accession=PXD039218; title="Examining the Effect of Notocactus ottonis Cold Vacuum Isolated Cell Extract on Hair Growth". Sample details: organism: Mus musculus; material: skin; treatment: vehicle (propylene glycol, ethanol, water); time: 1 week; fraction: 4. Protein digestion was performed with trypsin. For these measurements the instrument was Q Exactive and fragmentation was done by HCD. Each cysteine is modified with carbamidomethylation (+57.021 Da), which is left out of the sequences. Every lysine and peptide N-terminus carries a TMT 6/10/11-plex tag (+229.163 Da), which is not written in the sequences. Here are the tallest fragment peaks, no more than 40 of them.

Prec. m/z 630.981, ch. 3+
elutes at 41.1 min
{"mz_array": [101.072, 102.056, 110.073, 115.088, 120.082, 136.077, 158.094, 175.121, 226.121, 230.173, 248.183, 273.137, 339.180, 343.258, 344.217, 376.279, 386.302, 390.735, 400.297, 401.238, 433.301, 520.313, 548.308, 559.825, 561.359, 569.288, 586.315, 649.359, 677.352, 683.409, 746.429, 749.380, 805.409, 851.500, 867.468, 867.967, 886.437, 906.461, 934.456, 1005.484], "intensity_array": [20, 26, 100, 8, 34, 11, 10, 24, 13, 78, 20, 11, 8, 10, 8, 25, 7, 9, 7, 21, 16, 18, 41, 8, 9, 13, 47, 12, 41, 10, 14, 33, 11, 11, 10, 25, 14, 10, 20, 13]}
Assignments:
  175.121 y_1 +R
  586.315 y_4 +PQW
  749.380 y_5 +Y
  886.437 y_6 +H
  344.217 b_2 +GG
  401.238 b_3 +G
  548.308 b_4 +F
  677.352 b_5 +E
  805.409 b_6 +Q
  934.456 b_7 +E
  1005.484 b_8 +A
  158.094 y_1-NH3
  569.288 y_4-NH3
  520.313 a_4
  649.359 a_5
  906.461 a_7
  226.121 internal PQ
  101.072 imm. Q
  102.056 imm. E
  110.073 imm. H
  120.082 imm. F
  136.077 imm. Y
  230.173 intact tag
Possible sequences:
  GGGFEQEAHYPQWR	99%
Modified residues: only the fixed ones
Chemical formula: C83[13C]4H120N23[15N]O24
Bonds covered: 10 of 13
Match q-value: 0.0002
Precursor neutral mass: 1889.921 Da
Stretches of unproven order: G1-G2, P11-W13